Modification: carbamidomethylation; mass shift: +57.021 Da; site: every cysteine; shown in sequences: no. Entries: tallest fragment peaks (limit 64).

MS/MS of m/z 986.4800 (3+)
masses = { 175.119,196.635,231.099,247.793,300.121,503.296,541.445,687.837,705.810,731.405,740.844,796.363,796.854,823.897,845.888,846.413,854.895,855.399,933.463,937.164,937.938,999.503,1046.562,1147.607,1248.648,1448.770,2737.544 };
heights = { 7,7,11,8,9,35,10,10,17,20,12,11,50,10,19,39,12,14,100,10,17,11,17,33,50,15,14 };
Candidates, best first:
  TESVQYDHPN(+0.98)HTVTVTTISDLDLSGAR - 0.80
  TESVQ(+0.98)YDHPNHTVTVTTISDLDLSGAR - 0.10
Localization is not certain.
Fragment annotation for the first candidate: y1+ = 175.119, b2+ = 231.099, b3-H2O+ = 300.121, y5+ = 503.296, b12++ = 705.810, y7+ = 731.405, b14-H2O++ = 796.854, b15++ = 855.399, y9+ = 933.463, y19++ = 999.503, y10+ = 1046.562, y11+ = 1147.607, y12+ = 1248.648, y14+ = 1448.770

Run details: Sample: Homo sapiens. Proteins were digested with trypsin. The data were collected using HCD fragmentation.